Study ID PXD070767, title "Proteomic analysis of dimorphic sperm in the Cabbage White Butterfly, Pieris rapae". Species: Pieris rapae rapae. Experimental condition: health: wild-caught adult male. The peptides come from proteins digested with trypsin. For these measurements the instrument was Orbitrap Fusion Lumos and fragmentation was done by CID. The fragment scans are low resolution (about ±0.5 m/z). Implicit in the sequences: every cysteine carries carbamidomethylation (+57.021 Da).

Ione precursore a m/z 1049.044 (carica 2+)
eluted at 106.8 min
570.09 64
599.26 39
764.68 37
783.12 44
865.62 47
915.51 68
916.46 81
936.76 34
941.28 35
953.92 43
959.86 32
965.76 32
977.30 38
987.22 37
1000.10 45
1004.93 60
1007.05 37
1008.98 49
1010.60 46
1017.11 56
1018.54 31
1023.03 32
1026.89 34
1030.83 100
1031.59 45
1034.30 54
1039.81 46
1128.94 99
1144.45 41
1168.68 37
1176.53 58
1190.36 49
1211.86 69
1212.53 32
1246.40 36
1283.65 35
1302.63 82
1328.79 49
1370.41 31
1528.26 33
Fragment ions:
ion	m/z
y8	915.51
y9	1030.83
y16^2+	865.62
parent-H2O^2+	1039.81
Ranked matches: {"GYFTEGADLLDSVLDVVRK": "low, 60%", "another sequence or form": "low, 40%"}